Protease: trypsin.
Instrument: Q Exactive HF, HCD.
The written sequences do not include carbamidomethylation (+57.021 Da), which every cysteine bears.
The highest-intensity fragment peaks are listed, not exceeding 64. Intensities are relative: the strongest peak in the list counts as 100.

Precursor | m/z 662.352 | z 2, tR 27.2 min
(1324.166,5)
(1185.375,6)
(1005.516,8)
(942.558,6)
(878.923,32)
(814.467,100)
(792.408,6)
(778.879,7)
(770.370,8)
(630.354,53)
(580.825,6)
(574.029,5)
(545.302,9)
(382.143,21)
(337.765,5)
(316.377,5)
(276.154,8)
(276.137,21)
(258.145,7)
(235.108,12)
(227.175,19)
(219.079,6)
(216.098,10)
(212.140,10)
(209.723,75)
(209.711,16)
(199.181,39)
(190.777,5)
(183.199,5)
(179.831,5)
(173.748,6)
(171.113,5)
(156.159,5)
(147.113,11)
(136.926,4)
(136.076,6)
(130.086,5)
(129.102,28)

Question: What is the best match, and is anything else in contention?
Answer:
- YAM(ox)KPGLSALEK (0.99)

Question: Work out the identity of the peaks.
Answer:
- 129.102: y1-H2O
- 130.086: y1-NH3
- 136.076: immonium Y
- 147.113: y1
- 235.108: b2
- 258.145: y2-H2O
- 276.154: y2
- 382.143: b3
- 545.302: y10 2+
- 580.825: y11 2+
- 630.354: precursor-CH4SO 2+
- 814.467: y8
- 942.558: y9